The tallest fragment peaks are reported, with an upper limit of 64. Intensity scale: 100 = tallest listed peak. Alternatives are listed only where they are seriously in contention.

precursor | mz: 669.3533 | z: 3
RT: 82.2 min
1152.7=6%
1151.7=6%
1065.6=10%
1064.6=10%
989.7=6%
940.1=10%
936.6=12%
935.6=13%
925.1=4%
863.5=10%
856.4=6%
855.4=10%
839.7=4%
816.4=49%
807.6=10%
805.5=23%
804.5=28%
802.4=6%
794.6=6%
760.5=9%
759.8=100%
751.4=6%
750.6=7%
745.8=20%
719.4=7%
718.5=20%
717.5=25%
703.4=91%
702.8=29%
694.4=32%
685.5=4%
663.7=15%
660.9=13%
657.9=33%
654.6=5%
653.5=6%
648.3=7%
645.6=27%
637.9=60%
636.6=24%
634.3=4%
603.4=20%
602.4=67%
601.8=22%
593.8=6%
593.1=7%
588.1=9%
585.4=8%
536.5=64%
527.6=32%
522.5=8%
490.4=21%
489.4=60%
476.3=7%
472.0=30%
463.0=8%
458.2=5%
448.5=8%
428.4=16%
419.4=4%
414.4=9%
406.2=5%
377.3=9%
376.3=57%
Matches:
  (tmt)-PYNNHSEMSDLLK(tmt) (confident)
Modifications: a TMT 6/10/11-plex tag on the N-terminus and a TMT 6/10/11-plex tag on K13
Formula: C82[13C]8H142N20[15N]2O27S
Precursor mass error: +1.8 ppm
Share of listed intensity explained: 50%
Cleavages seen: 8 of 12
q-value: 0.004
Taxon: Homo sapiens
Measured neutral mass: 2005.038 Da
Order not fixed by the main ion series: P1-H5
Peaks accounted for: {"759.8": "b11^2", "602.4": "y3", "536.5": "b7^2", "489.4": "y2", "376.3": "y1", "472.0": "b6^2", "702.8": "b10^2", "804.5": "y5", "645.6": "b9^2", "717.5": "y4", "601.8": "b8^2", "603.4": "y3 13C", "428.4": "b5^2", "663.7": "precursor-H2O^3", "935.6": "y6", "855.4": "b5", "1064.6": "y7", "377.3": "y1 13C", "585.4": "y3-NH3", "856.4": "b5 13C", "1151.7": "y8"}

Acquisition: The sample is from Homo sapiens. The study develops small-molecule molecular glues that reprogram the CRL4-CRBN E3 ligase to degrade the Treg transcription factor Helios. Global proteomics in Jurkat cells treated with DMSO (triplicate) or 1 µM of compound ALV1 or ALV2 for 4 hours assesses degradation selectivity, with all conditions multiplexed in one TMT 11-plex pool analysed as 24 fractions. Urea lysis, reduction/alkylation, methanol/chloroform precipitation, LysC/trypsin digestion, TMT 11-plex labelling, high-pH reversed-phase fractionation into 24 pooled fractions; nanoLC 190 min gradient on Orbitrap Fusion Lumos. Experimental condition: run type: fraction series; strain: Jurkat; material: cells; health: T-cell acute lymphoblastic leukemia cell line; time: 4 hours; tmt channels: vehicle (DMSO) x3, ALV1 1 µM, ALV2 1 µM; fraction: 8. Cleaved with trypsin. Measured on Orbitrap Fusion Lumos (CID). The fragment scans are low resolution (about ±0.5 m/z).